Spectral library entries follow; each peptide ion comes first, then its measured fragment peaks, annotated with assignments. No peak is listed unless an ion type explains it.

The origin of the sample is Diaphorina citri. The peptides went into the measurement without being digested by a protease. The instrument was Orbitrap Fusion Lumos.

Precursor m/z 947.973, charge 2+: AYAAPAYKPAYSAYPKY
136.075 35 imm. Y
141.102 5 int. AP-CO
169.097 19 int. AP
207.113 26 a(2)
226.155 70 int. KP
233.128 2 int. YP-CO
235.107 62 b(2)
240.133 8 int. AAP
261.123 8 int. YP
292.165 15 y(2)-H2O
306.144 100 b(3)
310.176 17 y(2)
311.172 5 int. AAPA
332.160 29 int. PAY
349.186 8 a(4)
377.181 14 b(4)
389.218 7 y(3)-H2O
403.199 9 int. YAAP
407.228 65 y(3)
446.239 2 a(5)
460.254 22 int. PAYK
474.235 7 b(5)
490.228 9 int. PAYSA
545.273 5 b(6)
570.292 9 y(4)
653.292 17 int. PAYSAY
708.334 7 b(7)
711.354 2 y(12) 2+
728.360 5 y(6)
759.884 24 y(13) 2+
795.407 8 y(14) 2+
939.463 4 precursor-NH3 2+
944.450 7 y(8)-H2O
1059.509 37 y(9)
1170.585 2 y(10)-NH3
1187.608 11 y(10)
1254.620 2 b(12)
1325.646 5 b(13)
1350.671 6 y(11)
1421.713 5 y(12)
1488.715 7 b(14)
1518.760 31 y(13)
P(correct): 99%

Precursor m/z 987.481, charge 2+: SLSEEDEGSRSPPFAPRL
102.055 5 imm. E
120.081 8 imm. F
169.098 7 int. AP
173.128 23 a(2)
195.113 3 int. PP
199.073 3 int. SE-H2O
201.123 16 b(2)
217.083 7 int. SE
271.177 6 y(2)-NH3
346.127 6 int. SEE
368.230 30 y(3)-NH3
385.258 19 y(3)
399.190 3 b(4)-H2O
413.222 3 int. PPFA
439.268 3 y(4)-NH3
456.297 10 y(4)
592.829 37 y(11) 2+
648.352 7 y(12)-H2O 2+
648.842 3 y(12)-NH3 2+
657.351 100 y(12) 2+
706.352 6 y(13)-NH3 2+
714.865 20 y(13) 2+
779.386 20 y(14) 2+
780.440 7 y(7)-NH3
797.468 44 y(7)
843.912 3 y(15) 2+
844.412 3 y(15) 2+ M+1
884.501 23 y(8)
887.436 7 y(16) 2+
921.934 22 b(17) 2+
978.475 35 precursor-H2O 2+
1023.578 6 y(9)-NH3
1090.465 12 b(10)
1167.632 11 y(11)-NH3
1177.502 13 b(11)
1296.672 3 y(12)-NH3
1411.695 6 y(13)-NH3
1518.675 3 b(14)
1519.683 3 b(14) M+1
1589.705 14 b(15)
P(correct): 98%

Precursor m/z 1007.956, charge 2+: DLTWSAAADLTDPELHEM
104.053 5 imm. M
110.071 24 imm. H
159.078 4 int. SA
159.091 70 imm. W
187.144 6 int. LT-CO
197.129 6 int. LT-H2O
201.123 34 a(2)
215.139 6 int. LT
223.154 5 int. LH-CO
227.102 11 int. PE
229.117 32 b(2)
249.097 3 int. HE-H2O
251.150 15 int. LH
258.109 6 int. AAD
260.139 12 int. TW-CO
261.090 5 y(2)-H2O
267.108 20 int. HE
270.123 6 int. TW-H2O
288.132 16 int. TW
312.155 26 b(3)-H2O
330.165 33 b(3)
340.186 11 int. PEL
342.132 3 int. DPE
380.193 9 int. ELH
416.159 60 y(3)
477.244 19 int. PELH
498.232 16 b(4)-H2O
516.236 3 b(4)
529.244 22 y(4)
585.264 7 b(5)-H2O
606.288 25 int. PELHE
656.304 3 b(6)-H2O
727.341 7 b(7)-H2O
737.330 7 y(6)-H2O
745.339 3 b(7)
755.338 100 y(6)
870.361 11 y(7)
971.422 19 y(8)
1084.495 15 y(9)
1199.527 11 y(10)
1270.560 14 y(11)
1341.578 15 y(12)
1412.636 8 y(13)
1499.681 11 y(14)
P(correct): 99%